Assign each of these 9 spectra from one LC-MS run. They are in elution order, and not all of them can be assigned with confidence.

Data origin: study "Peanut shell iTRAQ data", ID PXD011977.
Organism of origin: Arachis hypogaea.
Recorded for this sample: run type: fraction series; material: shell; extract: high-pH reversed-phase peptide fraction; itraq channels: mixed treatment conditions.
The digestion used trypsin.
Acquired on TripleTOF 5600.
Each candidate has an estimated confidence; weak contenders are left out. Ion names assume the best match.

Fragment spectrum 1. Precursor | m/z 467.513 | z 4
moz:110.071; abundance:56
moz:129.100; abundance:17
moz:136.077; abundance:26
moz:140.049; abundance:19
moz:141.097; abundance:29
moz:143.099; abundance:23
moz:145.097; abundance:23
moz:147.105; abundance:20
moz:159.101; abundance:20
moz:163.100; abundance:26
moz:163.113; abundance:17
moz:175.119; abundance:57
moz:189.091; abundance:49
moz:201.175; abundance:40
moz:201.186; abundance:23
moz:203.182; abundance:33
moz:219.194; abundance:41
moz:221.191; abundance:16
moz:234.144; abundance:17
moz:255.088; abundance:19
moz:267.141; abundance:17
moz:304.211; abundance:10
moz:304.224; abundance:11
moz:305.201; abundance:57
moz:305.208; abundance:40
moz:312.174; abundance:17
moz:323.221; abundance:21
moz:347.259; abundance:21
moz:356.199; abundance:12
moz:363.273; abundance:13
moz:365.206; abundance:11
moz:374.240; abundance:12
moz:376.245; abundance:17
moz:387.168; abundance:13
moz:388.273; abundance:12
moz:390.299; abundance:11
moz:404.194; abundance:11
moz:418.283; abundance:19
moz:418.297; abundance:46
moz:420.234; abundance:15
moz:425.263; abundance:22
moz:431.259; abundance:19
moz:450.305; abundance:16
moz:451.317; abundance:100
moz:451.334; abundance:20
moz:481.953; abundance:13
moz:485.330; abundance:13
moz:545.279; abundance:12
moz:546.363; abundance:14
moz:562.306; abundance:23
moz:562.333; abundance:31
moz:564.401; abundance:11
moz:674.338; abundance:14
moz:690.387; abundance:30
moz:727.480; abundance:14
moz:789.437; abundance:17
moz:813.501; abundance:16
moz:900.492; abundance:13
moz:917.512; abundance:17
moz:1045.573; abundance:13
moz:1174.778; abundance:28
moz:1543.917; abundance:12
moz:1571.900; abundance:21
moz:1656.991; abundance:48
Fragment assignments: 110.071 -> imm(H); 175.119 -> y1; 312.174 -> y2; 390.299 -> a1; 404.194 -> internal QQF; 418.297 -> b1; 425.263 -> y3; 546.363 -> b2; 690.387 -> y5; 789.437 -> y6; 900.492 -> y7-NH3; 917.512 -> y7; 1045.573 -> y8
First choice: (+304.21)-LQQFQQVQHLHR with an M+1 precursor [75%] or (+304.21)-LQQ(+0.98)FQQVQHLHR [15%] or (+304.21)-LQQFQ(+0.98)QVQHLHR [5%]
The 1 Da shift has two readings: isotope or deamidation.
Species: Arachis hypogaea

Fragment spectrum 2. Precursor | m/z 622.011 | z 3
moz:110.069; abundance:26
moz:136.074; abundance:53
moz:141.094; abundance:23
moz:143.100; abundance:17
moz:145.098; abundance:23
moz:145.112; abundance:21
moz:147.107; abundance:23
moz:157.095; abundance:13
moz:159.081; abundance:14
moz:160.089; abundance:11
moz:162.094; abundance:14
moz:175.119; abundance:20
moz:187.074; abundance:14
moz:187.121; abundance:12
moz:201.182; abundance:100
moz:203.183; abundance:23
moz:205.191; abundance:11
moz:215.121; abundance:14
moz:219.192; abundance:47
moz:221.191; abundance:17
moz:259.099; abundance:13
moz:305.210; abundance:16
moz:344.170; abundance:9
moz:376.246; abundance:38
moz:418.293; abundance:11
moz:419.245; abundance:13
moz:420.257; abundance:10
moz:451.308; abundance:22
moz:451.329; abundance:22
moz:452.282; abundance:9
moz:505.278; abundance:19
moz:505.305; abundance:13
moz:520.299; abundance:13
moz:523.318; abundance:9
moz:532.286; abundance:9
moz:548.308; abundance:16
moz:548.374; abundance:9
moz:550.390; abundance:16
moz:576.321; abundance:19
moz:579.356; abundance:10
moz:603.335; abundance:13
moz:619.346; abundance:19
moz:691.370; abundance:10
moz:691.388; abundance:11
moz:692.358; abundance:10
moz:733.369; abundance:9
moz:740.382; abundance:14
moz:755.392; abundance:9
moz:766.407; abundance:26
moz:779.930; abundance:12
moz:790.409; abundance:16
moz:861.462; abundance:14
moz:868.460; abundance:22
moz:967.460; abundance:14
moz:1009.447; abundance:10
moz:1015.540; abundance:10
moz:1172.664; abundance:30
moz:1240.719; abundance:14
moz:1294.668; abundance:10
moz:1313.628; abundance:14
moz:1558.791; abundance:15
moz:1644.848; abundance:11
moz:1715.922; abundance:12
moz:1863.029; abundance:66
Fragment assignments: 305.210 -> tag ion; 376.246 -> b1; 451.308 -> y1; 550.390 -> y2; 576.321 -> b3; 1172.664 -> y7; 1313.628 -> b9
First choice: (+304.21)-AEADFGRFDVK(+304.21) with an M+1 precursor [55%] or another sequence or form [45%]

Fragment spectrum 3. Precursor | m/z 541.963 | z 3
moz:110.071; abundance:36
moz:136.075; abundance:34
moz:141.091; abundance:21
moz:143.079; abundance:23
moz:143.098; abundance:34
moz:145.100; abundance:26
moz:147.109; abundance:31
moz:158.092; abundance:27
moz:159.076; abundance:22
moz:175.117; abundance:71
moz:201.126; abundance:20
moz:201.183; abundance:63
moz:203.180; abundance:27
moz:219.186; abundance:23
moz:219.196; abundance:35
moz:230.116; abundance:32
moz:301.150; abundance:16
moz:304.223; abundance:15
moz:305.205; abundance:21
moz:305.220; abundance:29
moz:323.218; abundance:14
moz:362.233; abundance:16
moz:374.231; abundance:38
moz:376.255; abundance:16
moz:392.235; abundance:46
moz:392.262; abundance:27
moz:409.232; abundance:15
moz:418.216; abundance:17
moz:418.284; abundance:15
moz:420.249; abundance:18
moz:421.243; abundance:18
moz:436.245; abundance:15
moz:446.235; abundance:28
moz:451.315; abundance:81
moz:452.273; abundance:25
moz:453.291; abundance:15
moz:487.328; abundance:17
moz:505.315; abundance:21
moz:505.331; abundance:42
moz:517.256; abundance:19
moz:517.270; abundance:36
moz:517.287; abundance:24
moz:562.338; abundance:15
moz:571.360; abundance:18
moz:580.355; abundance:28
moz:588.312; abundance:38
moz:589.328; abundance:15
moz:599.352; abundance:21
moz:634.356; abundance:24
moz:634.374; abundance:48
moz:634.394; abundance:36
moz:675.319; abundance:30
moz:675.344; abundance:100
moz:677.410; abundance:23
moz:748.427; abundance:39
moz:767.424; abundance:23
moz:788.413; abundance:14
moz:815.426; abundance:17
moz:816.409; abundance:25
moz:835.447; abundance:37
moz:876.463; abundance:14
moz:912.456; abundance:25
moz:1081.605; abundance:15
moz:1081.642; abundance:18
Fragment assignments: 158.092 -> y1-NH3; 175.117 -> y1; 230.116 -> internal SAA; 301.150 -> internal SAAA; 446.235 -> y4; 487.328 -> b2-H2O; 505.331 -> b2; 517.270 -> y5; 588.312 -> y6; 634.374 -> b3; 675.344 -> y7; 748.427 -> b4; 788.413 -> y8; 835.447 -> b5
First choice: (+304.21)-SLENSLSAAAAER with an M+1 precursor [99%]
PTMs: an iTRAQ 8-plex tag on the N-terminus
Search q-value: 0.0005

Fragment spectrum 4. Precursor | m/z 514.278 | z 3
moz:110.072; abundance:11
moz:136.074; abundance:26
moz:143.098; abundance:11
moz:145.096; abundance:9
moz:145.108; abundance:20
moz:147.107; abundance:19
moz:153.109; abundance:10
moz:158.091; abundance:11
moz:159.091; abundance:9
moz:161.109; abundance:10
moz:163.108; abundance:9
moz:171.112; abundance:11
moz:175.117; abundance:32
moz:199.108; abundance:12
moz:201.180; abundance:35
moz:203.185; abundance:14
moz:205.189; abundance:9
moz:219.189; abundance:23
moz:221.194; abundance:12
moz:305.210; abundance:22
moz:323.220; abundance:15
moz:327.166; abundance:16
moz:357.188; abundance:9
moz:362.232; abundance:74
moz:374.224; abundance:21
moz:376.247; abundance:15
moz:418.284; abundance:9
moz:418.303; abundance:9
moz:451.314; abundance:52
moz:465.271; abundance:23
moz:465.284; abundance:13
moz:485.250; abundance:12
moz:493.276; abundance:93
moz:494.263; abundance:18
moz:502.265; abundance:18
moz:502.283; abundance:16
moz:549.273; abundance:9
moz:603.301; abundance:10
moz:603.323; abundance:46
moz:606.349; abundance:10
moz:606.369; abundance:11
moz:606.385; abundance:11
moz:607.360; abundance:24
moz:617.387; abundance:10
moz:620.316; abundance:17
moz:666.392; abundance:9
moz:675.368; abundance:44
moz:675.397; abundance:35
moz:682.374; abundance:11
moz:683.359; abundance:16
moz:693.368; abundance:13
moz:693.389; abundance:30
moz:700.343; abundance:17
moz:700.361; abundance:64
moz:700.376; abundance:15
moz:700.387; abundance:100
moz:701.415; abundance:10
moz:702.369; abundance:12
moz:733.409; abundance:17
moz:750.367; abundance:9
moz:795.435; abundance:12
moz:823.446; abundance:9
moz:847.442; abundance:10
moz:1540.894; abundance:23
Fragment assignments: 158.091 -> y1-NH3; 175.117 -> y1; 305.210 -> tag ion; 327.166 -> internal PTQ; 357.188 -> y4-NH3; 362.232 -> b1; 465.284 -> a2; 485.250 -> y5-NH3; 493.276 -> b2; 502.265 -> y5; 603.323 -> y6; 606.349 -> b3; 675.368 -> b4-H2O; 682.374 -> y7-H2O; 683.359 -> y7-NH3; 693.389 -> b4; 700.376 -> y7; 847.442 -> y8
First choice: (+304.21)-GMLSFPTQAGAR with an M+1 precursor [99%]
PTMs: an iTRAQ 8-plex tag on the N-terminus
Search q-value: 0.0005
Species: Arachis hypogaea

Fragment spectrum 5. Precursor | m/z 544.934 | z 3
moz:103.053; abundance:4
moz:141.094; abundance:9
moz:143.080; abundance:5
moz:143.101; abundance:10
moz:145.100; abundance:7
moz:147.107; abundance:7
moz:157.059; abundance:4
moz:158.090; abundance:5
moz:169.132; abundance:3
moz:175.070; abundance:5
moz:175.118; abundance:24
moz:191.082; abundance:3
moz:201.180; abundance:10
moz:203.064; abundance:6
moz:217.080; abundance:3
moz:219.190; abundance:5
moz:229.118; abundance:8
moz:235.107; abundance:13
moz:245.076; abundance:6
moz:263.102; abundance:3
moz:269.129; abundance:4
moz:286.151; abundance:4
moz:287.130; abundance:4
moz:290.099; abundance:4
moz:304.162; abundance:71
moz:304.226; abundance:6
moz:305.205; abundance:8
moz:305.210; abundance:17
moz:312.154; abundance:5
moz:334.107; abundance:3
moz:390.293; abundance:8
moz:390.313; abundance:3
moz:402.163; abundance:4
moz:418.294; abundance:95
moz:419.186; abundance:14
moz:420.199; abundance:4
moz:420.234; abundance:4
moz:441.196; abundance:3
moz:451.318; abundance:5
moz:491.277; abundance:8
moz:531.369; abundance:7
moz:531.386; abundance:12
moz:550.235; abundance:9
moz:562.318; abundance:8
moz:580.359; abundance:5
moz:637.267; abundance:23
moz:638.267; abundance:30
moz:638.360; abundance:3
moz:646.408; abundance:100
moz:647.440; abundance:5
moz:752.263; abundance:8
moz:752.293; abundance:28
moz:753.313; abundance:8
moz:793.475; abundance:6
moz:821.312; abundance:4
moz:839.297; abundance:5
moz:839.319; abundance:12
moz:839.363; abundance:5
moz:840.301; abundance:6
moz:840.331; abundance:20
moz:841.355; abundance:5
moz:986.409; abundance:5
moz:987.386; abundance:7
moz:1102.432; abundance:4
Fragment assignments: 158.090 -> y1-NH3; 175.070 -> internal SD-CO; 175.118 -> y1; 203.064 -> internal SD; 229.118 -> internal LD; 235.107 -> internal FS; 245.076 -> internal DE; 263.102 -> internal DF; 286.151 -> y2-H2O; 287.130 -> y2-NH3; 290.099 -> internal SDS; 304.162 -> y2; 305.210 -> tag ion; 334.107 -> internal DSM; 402.163 -> y3-NH3; 418.294 -> b1; 419.186 -> y3; 531.386 -> b2; 550.235 -> y4; 637.267 -> y5; 638.267 -> y5 isotope; 646.408 -> b3; 752.293 -> y6; 793.475 -> b4; 821.312 -> y7-H2O; 839.319 -> y7
First choice: (+304.21)-LLDFSDSMDER with an M+1 precursor [99%]
PTMs: an iTRAQ 8-plex tag on the N-terminus
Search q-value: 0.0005
Species: Arachis hypogaea

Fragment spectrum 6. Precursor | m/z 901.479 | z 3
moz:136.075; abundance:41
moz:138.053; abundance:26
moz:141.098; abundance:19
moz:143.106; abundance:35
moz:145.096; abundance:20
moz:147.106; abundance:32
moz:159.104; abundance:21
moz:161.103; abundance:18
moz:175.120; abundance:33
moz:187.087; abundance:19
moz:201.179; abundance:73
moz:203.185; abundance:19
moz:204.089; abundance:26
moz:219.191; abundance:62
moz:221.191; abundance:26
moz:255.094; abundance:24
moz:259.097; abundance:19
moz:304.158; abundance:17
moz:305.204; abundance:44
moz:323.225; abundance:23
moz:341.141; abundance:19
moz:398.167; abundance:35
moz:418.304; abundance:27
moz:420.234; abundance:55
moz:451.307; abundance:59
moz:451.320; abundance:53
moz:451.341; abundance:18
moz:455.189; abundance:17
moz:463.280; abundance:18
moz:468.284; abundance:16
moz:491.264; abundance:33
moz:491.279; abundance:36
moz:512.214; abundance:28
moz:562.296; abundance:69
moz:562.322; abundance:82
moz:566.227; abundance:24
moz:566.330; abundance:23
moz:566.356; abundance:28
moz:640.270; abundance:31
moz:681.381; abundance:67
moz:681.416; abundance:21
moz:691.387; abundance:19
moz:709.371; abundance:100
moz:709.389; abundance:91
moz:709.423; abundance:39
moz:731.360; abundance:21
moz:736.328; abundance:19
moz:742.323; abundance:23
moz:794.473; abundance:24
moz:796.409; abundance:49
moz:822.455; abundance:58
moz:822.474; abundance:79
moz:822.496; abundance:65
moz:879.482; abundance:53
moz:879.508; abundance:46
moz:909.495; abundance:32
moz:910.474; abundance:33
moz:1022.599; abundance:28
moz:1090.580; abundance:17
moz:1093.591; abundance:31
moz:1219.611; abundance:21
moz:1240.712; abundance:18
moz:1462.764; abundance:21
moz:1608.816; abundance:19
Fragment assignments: 420.234 -> b1; 451.320 -> y1; 463.280 -> a2; 491.279 -> b2; 562.322 -> b3; 566.356 -> y2; 681.381 -> y3; 691.387 -> b4-H2O; 709.389 -> b4; 794.473 -> a5; 796.409 -> y4; 822.474 -> b5; 879.482 -> b6; 909.495 -> y5; 1090.580 -> b8; 1093.591 -> y7; 1219.611 -> b9; 1608.816 -> b12
First choice: (+304.21)-DAAFIGPNENQFAILDDDK(+304.21) with an M+1 precursor [95%]
PTMs: an iTRAQ 8-plex tag on the N-terminus and an iTRAQ 8-plex tag on K19
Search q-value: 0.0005

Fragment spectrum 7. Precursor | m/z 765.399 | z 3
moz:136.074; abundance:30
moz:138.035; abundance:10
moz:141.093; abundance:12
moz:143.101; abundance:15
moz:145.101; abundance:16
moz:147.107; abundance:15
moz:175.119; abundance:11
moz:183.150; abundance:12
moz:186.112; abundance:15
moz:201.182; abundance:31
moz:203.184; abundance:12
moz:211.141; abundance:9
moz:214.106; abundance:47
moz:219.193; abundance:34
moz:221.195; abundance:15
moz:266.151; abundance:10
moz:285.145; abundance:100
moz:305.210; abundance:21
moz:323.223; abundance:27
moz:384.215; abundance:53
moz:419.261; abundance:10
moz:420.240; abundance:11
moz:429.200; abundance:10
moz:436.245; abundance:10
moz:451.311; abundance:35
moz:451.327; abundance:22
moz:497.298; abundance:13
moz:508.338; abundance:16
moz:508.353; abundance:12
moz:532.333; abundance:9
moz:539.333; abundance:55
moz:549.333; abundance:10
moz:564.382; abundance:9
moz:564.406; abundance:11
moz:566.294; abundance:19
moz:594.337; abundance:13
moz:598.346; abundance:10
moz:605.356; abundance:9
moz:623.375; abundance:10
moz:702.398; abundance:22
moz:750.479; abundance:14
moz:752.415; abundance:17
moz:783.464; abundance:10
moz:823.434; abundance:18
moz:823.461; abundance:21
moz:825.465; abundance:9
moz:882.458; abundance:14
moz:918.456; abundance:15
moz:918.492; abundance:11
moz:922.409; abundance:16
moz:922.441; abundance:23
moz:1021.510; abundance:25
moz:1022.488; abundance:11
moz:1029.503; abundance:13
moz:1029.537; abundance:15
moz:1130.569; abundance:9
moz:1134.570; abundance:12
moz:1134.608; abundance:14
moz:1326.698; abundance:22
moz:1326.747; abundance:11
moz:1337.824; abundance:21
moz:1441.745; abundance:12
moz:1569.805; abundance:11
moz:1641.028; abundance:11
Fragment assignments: 136.074 -> imm(Y); 305.210 -> tag ion; 419.261 -> b1; 451.311 -> y1; 532.333 -> b2; 564.406 -> y2; 750.479 -> y4; 922.409 -> b5; 1021.510 -> b6; 1134.570 -> b7
First choice: (+304.21)-NIC(+57.02)DDVLMDYDALK(+304.21) with an M+1 precursor [80%] or another sequence or form [20%]

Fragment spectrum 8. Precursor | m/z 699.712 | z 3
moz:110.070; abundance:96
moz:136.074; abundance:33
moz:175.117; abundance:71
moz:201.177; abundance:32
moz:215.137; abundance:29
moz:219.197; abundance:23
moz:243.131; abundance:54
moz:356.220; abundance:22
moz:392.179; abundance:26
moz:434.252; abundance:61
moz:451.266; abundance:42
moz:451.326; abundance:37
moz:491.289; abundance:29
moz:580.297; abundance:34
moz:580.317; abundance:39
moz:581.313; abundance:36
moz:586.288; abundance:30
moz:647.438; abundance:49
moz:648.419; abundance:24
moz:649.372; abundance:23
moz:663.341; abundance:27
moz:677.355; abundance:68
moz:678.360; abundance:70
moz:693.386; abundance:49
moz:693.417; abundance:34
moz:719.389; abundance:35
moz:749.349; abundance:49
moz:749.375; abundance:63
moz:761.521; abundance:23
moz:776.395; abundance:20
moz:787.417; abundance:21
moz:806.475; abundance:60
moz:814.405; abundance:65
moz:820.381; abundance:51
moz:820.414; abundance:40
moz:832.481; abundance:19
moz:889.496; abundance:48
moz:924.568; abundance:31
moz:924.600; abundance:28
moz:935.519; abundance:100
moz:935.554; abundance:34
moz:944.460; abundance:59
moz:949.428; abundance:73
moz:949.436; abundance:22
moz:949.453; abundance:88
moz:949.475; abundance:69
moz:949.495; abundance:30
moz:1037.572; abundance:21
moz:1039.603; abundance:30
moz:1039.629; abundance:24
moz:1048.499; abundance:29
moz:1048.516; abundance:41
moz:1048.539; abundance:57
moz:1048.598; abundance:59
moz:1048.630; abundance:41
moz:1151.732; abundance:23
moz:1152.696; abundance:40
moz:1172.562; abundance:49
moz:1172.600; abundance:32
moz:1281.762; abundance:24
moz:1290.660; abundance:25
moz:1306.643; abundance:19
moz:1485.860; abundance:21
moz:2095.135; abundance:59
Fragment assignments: 136.074 -> imm(Y); 175.117 -> y1; 434.252 -> b1; 451.266 -> y3; 580.317 -> y4; 693.386 -> y5; 749.349 -> b4; 806.475 -> y6; 820.414 -> b5; 935.519 -> y7; 949.436 -> b6; 1048.516 -> b7; 1048.598 -> y8; 1290.660 -> b9
First choice: (+304.21)-EEADAEVLEILELYR with an M+1 precursor [99%]
PTMs: an iTRAQ 8-plex tag on the N-terminus
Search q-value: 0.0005
Species: Arachis hypogaea

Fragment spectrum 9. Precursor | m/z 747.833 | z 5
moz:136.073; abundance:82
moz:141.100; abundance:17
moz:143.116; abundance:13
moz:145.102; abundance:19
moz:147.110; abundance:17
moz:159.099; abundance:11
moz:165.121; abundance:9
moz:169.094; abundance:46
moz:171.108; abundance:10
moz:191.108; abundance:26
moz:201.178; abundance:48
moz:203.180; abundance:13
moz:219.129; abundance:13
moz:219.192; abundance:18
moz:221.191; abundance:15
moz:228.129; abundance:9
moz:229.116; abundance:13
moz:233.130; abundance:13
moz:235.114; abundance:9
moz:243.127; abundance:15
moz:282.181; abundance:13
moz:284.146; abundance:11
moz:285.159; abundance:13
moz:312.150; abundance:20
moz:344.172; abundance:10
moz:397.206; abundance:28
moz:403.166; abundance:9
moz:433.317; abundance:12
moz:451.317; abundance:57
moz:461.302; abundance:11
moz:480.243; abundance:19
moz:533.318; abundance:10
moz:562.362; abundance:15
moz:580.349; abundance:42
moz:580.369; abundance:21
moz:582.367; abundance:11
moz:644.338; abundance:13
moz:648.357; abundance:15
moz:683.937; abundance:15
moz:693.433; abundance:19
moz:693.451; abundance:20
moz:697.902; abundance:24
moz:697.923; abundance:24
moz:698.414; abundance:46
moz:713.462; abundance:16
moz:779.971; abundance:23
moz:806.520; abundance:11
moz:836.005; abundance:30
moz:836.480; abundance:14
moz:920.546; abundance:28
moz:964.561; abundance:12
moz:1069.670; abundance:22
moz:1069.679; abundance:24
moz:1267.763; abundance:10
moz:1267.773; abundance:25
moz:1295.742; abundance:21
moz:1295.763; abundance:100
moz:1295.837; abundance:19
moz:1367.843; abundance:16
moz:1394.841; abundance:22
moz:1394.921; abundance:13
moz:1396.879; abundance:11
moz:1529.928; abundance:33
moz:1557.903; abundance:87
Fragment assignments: 136.073 -> imm(Y); 282.181 -> internal IPA; 285.159 -> internal GIN; 433.317 -> a2; 451.317 -> y1; 461.302 -> b2; 562.362 -> y2-H2O; 580.369 -> y2; 693.451 -> y3; 697.923 -> b10 2+; 713.462 -> b4-NH3; 806.520 -> y4; 836.005 -> b12 2+; 1069.670 -> b7; 1267.773 -> a9; 1295.763 -> b9; 1394.841 -> b10; 1557.903 -> b11
First choice: (+304.21)-GVLRPLEPEVYIPALDTIEAYGINLIEK(+304.21) with an M+1 precursor [75%] or (+304.21)-GVLRPLEPEVYIPALDTIEAYGIN(+0.98)LIEK(+304.21) [10%]
The 1 Da shift has two readings: isotope or deamidation.
Species: Arachis hypogaea